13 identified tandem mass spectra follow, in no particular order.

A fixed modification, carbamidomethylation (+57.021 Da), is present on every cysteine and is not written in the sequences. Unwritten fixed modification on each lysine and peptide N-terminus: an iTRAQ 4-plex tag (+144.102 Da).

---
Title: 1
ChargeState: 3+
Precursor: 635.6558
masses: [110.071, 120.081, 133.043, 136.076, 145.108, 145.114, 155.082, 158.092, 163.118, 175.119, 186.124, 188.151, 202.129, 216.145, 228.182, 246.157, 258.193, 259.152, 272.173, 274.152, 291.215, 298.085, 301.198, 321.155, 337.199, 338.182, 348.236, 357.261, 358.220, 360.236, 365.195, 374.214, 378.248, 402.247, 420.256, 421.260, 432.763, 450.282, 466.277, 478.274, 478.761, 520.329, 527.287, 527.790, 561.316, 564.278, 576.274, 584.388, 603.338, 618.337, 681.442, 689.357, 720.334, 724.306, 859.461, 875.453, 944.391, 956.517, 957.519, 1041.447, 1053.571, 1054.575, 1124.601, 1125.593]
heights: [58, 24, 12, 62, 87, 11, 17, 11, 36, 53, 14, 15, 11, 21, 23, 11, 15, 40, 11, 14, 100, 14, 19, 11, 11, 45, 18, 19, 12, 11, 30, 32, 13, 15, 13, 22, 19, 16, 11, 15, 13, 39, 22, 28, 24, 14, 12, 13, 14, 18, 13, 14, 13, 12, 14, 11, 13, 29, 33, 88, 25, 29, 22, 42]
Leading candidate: NVFSKPGYCPEYR, 99%
Molecular formula: C81[13C]6H129N21[15N]2O23S
Error: -2.0 ppm
Observed mass: 1903.946 Da
Peak assignments:
m/z 120.08: F immonium
m/z 133.04: C(cam) immonium
m/z 136.08: Y immonium
m/z 145.11: whole tag
m/z 158.09: y1-NH3
m/z 175.12: y1
m/z 259.15: b1
m/z 321.16: y2-NH3
m/z 338.18: y2
m/z 358.22: b2
m/z 432.76: b5^2
m/z 564.28: y4
m/z 724.31: y5
m/z 944.39: y7
m/z 1041.45: y8

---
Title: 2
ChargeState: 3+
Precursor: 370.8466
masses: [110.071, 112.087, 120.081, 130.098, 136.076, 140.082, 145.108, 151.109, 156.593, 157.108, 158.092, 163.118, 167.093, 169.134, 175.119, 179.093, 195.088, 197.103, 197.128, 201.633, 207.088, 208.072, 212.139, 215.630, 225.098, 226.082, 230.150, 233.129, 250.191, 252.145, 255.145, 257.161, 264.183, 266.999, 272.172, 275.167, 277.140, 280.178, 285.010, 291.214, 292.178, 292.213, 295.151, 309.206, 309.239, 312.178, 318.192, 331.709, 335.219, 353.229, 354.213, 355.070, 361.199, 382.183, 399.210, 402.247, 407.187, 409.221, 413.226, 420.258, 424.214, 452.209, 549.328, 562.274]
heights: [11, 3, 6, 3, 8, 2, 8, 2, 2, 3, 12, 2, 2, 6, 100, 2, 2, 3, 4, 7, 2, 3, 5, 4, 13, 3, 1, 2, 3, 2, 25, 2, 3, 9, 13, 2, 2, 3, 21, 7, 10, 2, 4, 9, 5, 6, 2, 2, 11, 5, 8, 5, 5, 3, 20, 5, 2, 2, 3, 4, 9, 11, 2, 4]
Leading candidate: FCPYSHR, 99%
Molecular formula: C47[13C]3H71N14[15N]O12S
Error: -1.7 ppm
Observed mass: 1109.518 Da
Peak assignments:
m/z 110.07: H immonium
m/z 112.09: R-NH3 immonium
m/z 120.08: F immonium
m/z 136.08: Y immonium
m/z 145.11: whole tag
m/z 156.59: y2^2
m/z 157.11: y1-H2O
m/z 158.09: y1-NH3
m/z 175.12: y1
m/z 197.10: int. SH-CO
m/z 207.09: int. SH-H2O
m/z 225.10: int. SH
m/z 264.18: a1
m/z 292.18: b1
m/z 295.15: y2-NH3
m/z 312.18: y2
m/z 382.18: y3-NH3
m/z 399.21: y3
m/z 424.21: a2
m/z 452.21: b2
m/z 562.27: y4

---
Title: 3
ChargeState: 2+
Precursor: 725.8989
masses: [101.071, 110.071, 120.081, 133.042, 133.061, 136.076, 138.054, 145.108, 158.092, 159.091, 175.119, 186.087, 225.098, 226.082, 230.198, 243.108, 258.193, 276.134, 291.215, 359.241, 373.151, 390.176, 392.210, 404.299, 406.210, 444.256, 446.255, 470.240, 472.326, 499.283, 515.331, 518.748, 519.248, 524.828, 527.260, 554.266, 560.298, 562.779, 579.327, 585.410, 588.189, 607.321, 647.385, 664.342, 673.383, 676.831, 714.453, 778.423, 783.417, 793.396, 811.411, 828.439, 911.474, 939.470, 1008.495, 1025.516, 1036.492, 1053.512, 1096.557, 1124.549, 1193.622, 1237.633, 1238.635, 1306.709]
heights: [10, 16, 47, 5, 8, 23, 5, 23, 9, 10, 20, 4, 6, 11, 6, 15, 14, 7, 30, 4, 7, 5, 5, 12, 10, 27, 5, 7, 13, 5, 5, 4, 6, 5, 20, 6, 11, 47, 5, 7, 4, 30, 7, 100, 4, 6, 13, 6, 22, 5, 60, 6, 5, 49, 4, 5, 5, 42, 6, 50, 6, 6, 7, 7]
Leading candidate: LGMNLMNELK, 90%
Molecular formula: C57[13C]6H111N15[15N]2O17S2
Error: -6.5 ppm
Observed mass: 1449.783 Da
Peak assignments:
m/z 145.11: whole tag
m/z 230.20: a1
m/z 258.19: b1
m/z 291.22: y1
m/z 404.30: y2
m/z 446.26: b3
m/z 515.33: y3-H2O
m/z 560.30: b4
m/z 647.39: y4
m/z 673.38: b5
m/z 778.42: y5
m/z 1193.62: y9

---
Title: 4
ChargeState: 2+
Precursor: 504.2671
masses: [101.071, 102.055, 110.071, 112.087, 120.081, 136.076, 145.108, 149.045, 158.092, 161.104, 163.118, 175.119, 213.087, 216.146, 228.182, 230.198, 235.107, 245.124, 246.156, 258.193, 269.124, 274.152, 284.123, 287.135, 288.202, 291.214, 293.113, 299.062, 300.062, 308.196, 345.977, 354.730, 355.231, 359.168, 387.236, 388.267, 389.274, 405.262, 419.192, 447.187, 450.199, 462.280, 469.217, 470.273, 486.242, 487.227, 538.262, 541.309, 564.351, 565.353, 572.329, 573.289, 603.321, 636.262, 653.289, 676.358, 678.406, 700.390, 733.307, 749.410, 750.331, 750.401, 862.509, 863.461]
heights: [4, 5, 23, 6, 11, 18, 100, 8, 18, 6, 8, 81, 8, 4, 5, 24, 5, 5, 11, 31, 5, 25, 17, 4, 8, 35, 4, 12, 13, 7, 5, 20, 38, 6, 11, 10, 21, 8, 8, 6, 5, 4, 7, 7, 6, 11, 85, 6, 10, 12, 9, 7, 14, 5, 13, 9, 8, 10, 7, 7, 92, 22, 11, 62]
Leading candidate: LPDAYER, 98%
Molecular formula: C42[13C]3H70N11[15N]O14
Error: -0.9 ppm
Observed mass: 1006.520 Da
Peak assignments:
m/z 102.06: E immonium
m/z 112.09: R-NH3 immonium
m/z 136.08: Y immonium
m/z 145.11: whole tag
m/z 158.09: y1-NH3
m/z 175.12: y1
m/z 230.20: a1
m/z 258.19: b1
m/z 284.12: int. PDA
m/z 287.14: y2-NH3
m/z 447.19: int. PDAY
m/z 450.20: y3-NH3
m/z 470.27: b3
m/z 538.26: y4
m/z 541.31: b4
m/z 636.26: y5-NH3
m/z 653.29: y5

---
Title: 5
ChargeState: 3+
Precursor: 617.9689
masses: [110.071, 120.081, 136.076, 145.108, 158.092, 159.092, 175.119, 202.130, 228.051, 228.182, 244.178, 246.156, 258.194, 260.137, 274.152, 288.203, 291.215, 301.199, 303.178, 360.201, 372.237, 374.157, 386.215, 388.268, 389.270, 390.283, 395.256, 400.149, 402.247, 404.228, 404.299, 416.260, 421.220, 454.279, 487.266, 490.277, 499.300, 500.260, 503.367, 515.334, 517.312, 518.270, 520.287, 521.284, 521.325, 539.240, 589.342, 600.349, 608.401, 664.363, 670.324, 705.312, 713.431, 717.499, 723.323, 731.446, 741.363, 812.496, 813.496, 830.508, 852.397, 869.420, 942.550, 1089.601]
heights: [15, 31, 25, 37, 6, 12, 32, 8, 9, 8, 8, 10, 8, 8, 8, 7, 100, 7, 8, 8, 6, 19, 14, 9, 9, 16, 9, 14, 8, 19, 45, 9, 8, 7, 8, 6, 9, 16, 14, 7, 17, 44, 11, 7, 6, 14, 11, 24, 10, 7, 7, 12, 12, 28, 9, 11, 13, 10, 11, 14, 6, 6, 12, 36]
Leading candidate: SCFPSLFQAEQTHR, 90%
Molecular formula: C78[13C]3H122N23[15N]O24S
Error: -0.4 ppm
Observed mass: 1850.885 Da
Peak assignments:
m/z 110.07: H immonium
m/z 120.08: F immonium
m/z 145.11: whole tag
m/z 158.09: y1-NH3
m/z 175.12: y1
m/z 374.16: b2-H2O
m/z 539.24: b3
m/z 670.32: y5
m/z 705.31: b5-H2O
m/z 723.32: b5
m/z 741.36: y6
m/z 852.40: y7-NH3
m/z 869.42: y7

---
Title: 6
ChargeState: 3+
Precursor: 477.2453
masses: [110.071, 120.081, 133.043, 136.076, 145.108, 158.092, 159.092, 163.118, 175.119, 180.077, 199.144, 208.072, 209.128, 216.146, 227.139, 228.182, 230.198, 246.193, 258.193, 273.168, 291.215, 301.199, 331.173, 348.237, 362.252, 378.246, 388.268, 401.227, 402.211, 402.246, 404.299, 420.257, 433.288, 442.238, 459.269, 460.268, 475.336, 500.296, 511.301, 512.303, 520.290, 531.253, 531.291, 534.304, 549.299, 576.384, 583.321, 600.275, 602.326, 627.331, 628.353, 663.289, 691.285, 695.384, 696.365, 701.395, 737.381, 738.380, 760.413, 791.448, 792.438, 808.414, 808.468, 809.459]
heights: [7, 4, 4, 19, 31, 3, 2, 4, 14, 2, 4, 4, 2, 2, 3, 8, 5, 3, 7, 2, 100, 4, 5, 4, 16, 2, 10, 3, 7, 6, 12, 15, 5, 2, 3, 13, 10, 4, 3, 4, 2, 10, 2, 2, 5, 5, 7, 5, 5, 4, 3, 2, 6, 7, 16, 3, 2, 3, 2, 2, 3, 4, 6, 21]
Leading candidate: ADAECYTALK, 99%
Molecular formula: C56[13C]6H100N14[15N]2O20S
Error: -1.5 ppm
Observed mass: 1428.714 Da
Peak assignments:
m/z 133.04: C(cam) immonium
m/z 136.08: Y immonium
m/z 145.11: whole tag
m/z 216.15: b1
m/z 291.22: y1
m/z 331.17: b2
m/z 402.21: b3
m/z 404.30: y2
m/z 475.34: y3
m/z 531.25: b4
m/z 576.38: y4
m/z 663.29: a5
m/z 691.29: b5

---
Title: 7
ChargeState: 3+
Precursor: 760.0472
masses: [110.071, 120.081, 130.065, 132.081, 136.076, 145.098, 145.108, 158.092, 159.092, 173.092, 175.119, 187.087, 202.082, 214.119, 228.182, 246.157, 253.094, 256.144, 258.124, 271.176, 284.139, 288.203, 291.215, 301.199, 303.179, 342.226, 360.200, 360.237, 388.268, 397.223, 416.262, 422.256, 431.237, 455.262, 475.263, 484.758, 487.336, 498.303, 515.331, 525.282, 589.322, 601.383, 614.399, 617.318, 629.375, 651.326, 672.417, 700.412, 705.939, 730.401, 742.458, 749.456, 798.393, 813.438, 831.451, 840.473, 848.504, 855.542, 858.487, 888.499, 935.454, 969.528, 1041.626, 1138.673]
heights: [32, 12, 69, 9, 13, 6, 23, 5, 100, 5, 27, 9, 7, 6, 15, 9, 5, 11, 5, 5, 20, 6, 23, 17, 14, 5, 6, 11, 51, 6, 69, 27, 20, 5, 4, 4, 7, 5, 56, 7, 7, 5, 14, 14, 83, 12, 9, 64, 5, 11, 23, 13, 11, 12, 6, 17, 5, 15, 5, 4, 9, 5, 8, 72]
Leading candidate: SQAWLTHFLDHFNDMK, 99%
Molecular formula: C99[13C]6H152N26[15N]2O27S
Error: -2.0 ppm
Observed mass: 2277.120 Da
Peak assignments:
m/z 110.07: H immonium
m/z 120.08: F immonium
m/z 145.11: whole tag
m/z 159.09: W immonium
m/z 291.22: y1
m/z 360.20: b2
m/z 422.26: y2
m/z 431.24: b3
m/z 484.76: b7^2
m/z 589.32: a4
m/z 617.32: b4
m/z 651.33: y4
m/z 730.40: b5
m/z 798.39: y5
m/z 813.44: b6-H2O
m/z 831.45: b6
m/z 935.45: y6

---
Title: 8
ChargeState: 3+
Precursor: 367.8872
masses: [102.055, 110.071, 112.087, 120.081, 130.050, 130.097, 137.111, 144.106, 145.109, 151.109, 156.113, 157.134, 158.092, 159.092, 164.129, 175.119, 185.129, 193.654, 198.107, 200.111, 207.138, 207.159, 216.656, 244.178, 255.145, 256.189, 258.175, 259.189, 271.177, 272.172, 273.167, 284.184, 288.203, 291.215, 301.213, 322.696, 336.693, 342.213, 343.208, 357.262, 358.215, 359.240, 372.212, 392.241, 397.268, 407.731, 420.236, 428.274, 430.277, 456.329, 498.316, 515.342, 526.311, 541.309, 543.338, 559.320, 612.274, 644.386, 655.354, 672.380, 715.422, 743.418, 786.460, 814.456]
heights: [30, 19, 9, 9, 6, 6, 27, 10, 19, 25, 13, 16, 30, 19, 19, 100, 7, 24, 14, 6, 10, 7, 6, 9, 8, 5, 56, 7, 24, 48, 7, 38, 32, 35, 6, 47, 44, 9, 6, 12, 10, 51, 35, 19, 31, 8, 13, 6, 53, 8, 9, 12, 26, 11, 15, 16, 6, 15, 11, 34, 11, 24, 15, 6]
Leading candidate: RLEEAALR, 99%
Molecular formula: C44[13C]3H84N15[15N]O14
Error: -2.4 ppm
Observed mass: 1100.640 Da
Peak assignments:
m/z 102.06: E immonium
m/z 112.09: R-NH3 immonium
m/z 145.11: whole tag
m/z 151.11: b1^2
m/z 157.13: int. AL-CO
m/z 158.09: y1-NH3
m/z 175.12: y1
m/z 185.13: int. AL
m/z 271.18: y2-NH3
m/z 272.17: b3^2
m/z 288.20: y2
m/z 301.21: b1
m/z 336.69: b4^2
m/z 342.21: y3-NH3
m/z 359.24: y3
m/z 372.21: b5^2
m/z 397.27: b2-NH3
m/z 407.73: b6^2
m/z 430.28: y4
m/z 515.34: a3
m/z 526.31: b3-NH3
m/z 541.31: y5-H2O
m/z 543.34: b3
m/z 559.32: y5
m/z 644.39: a4
m/z 655.35: b4-NH3
m/z 672.38: b4
m/z 715.42: a5
m/z 743.42: b5
m/z 786.46: a6
m/z 814.46: b6

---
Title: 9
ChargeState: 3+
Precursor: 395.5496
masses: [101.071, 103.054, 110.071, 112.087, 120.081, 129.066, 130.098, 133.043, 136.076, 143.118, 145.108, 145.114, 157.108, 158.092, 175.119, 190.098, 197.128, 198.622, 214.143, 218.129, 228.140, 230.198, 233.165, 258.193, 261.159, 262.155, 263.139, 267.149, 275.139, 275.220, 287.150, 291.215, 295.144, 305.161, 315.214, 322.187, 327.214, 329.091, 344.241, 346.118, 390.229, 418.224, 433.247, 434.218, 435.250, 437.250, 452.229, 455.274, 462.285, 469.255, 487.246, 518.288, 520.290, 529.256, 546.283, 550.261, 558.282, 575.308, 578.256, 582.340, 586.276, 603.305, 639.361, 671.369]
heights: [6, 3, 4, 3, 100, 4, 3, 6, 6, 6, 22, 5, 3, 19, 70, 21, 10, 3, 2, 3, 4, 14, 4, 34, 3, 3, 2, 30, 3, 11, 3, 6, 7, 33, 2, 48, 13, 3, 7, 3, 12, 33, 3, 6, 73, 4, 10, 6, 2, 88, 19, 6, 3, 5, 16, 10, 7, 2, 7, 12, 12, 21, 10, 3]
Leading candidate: LCQGLFFR, 99%
Molecular formula: C52[13C]3H85N14[15N]O12S
Error: -2.0 ppm
Observed mass: 1183.627 Da
Peak assignments:
m/z 101.07: Q immonium
m/z 112.09: R-NH3 immonium
m/z 120.08: F immonium
m/z 133.04: C(cam) immonium
m/z 145.11: whole tag
m/z 157.11: y1-H2O
m/z 158.09: y1-NH3
m/z 175.12: y1
m/z 230.20: a1
m/z 233.17: int. LF-CO
m/z 258.19: b1
m/z 261.16: int. LF
m/z 267.15: int. FF-CO
m/z 295.14: int. FF
m/z 305.16: y2-NH3
m/z 322.19: y2
m/z 346.12: int. CQG
m/z 390.23: a2
m/z 418.22: b2
m/z 452.23: y3-NH3
m/z 469.26: y3
m/z 518.29: a3
m/z 529.26: b3-NH3
m/z 546.28: b3
m/z 575.31: a4
m/z 582.34: y4
m/z 586.28: b4-NH3
m/z 603.31: b4
m/z 639.36: y5

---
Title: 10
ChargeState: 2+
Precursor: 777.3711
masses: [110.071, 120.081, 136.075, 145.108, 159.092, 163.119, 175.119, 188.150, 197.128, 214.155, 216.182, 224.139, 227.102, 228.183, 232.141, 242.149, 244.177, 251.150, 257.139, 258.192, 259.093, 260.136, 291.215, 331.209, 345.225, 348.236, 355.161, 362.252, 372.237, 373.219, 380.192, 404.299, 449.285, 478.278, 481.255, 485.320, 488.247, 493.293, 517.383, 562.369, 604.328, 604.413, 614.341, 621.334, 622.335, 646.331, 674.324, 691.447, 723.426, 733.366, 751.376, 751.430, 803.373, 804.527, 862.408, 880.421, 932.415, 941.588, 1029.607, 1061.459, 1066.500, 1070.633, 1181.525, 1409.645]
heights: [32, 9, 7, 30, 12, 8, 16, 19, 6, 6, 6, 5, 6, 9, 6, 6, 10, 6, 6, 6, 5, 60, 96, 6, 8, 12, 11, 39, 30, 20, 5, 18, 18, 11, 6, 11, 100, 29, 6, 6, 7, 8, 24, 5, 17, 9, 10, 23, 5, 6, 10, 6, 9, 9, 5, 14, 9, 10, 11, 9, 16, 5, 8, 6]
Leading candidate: DLDWEEEMAK, 99%
Molecular formula: C62[13C]6H104N14[15N]2O23S
Error: -3.0 ppm
Observed mass: 1552.728 Da
Peak assignments:
m/z 145.11: whole tag
m/z 159.09: W immonium
m/z 232.14: a1
m/z 259.09: int. EE
m/z 260.14: b1
m/z 291.22: y1
m/z 345.23: a2
m/z 362.25: y2
m/z 373.22: b2
m/z 488.25: b3
m/z 493.29: y3
m/z 604.33: y4-H2O
m/z 622.34: y4
m/z 646.33: a4
m/z 674.32: b4
m/z 733.37: y5-H2O
m/z 751.38: y5
m/z 803.37: b5
m/z 862.41: y6-H2O
m/z 880.42: y6
m/z 932.42: b6
m/z 1061.46: b7
m/z 1066.50: y7
m/z 1181.53: y8

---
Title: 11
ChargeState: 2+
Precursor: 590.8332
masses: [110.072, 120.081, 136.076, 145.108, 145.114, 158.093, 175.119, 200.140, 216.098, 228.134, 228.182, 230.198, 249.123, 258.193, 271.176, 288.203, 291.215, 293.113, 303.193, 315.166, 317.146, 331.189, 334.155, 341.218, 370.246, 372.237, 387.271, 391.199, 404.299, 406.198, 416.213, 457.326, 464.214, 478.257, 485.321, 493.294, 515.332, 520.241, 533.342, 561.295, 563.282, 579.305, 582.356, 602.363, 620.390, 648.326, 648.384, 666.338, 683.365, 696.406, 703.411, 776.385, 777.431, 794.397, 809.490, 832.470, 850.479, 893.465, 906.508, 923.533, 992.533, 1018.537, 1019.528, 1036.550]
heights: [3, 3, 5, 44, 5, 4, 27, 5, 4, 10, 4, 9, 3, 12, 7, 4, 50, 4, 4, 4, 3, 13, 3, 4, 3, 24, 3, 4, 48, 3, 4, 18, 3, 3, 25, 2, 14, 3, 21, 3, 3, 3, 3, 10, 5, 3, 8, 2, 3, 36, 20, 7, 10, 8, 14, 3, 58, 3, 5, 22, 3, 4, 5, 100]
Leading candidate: WFTSQVIR, 99%
Molecular formula: C53[13C]3H85N14[15N]O13
Error: -0.3 ppm
Observed mass: 1179.652 Da
Peak assignments:
m/z 120.08: F immonium
m/z 145.11: whole tag
m/z 158.09: y1-NH3
m/z 175.12: y1
m/z 271.18: y2-NH3
m/z 288.20: y2
m/z 303.19: a1
m/z 315.17: int. SQV
m/z 317.15: int. TSQ
m/z 331.19: b1
m/z 341.22: int. QVI
m/z 370.25: y3-NH3
m/z 387.27: y3
m/z 416.21: int. TSQV
m/z 464.21: int. FTSQ
m/z 478.26: b2
m/z 515.33: y4
m/z 561.30: b3-H2O
m/z 579.31: b3
m/z 602.36: y5
m/z 648.33: b4-H2O
m/z 666.34: b4
m/z 703.41: y6
m/z 776.39: b5-H2O
m/z 794.40: b5
m/z 832.47: y7-H2O
m/z 850.48: y7
m/z 893.47: b6

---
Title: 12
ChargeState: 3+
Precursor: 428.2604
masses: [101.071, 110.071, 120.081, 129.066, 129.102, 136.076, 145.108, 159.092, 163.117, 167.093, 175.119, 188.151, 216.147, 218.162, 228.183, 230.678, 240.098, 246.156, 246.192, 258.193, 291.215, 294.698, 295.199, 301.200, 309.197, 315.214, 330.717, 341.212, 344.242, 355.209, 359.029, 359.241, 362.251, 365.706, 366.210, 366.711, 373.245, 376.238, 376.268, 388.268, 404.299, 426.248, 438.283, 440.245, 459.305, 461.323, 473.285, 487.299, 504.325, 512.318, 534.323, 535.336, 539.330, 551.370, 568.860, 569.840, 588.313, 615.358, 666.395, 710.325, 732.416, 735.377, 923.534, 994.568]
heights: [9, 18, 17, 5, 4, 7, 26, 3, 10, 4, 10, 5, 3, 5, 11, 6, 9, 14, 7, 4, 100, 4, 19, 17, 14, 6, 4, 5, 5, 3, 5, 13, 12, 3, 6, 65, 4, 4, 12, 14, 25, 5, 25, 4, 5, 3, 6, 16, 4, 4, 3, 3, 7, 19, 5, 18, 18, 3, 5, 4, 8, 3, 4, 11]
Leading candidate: AKEDFLK, 99%
Molecular formula: C51[13C]9H99N12[15N]3O15
Error: -5.0 ppm
Observed mass: 1281.759 Da
Peak assignments:
m/z 120.08: F immonium
m/z 145.11: whole tag
m/z 188.15: a1
m/z 216.15: b1
m/z 291.22: y1
m/z 309.20: b3^2
m/z 366.71: b4^2
m/z 404.30: y2
m/z 440.25: b5^2
m/z 534.32: y6^2
m/z 551.37: y3
m/z 666.40: y4
m/z 732.42: b4

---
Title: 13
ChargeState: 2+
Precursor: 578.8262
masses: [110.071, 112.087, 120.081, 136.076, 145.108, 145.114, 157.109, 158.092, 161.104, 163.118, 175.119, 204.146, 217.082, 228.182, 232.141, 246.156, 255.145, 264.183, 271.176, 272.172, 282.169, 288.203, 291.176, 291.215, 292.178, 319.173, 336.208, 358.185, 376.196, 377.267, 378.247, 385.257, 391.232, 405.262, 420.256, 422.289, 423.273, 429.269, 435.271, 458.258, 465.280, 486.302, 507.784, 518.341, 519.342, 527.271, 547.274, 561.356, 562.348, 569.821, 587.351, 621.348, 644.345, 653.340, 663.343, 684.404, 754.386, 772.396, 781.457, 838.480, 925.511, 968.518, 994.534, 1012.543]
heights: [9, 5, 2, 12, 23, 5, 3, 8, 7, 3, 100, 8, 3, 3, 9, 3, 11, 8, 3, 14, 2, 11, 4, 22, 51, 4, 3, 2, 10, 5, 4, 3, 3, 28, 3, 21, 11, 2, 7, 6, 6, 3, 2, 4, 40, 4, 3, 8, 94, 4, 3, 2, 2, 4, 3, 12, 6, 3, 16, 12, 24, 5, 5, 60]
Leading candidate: SSGPPTTIPR, 99%
Molecular formula: C47[13C]3H85N14[15N]O16
Error: +0.8 ppm
Observed mass: 1155.638 Da
Peak assignments:
m/z 112.09: R-NH3 immonium
m/z 145.11: whole tag
m/z 157.11: y1-H2O
m/z 158.09: y1-NH3
m/z 175.12: y1
m/z 204.15: a1
m/z 232.14: b1
m/z 255.15: y2-NH3
m/z 272.17: y2
m/z 291.18: a2
m/z 319.17: b2
m/z 358.19: b3-H2O
m/z 376.20: b3
m/z 385.26: y3
m/z 391.23: y7^2
m/z 486.30: y4
m/z 569.82: p-H2O^2
m/z 587.35: y5
m/z 653.34: b6-H2O
m/z 684.40: y6
m/z 754.39: b7-H2O
m/z 772.40: b7
m/z 781.46: y7
m/z 838.48: y8
m/z 925.51: y9

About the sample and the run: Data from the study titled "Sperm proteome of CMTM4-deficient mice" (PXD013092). The sample comes from Mus musculus. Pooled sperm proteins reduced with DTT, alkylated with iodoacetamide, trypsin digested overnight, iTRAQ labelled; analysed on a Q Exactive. Conditions of this sample: material: sperm; itraq mix: Cmtm4 knockout and wild type. enzyme=trypsin. Spectrometer: Q Exactive.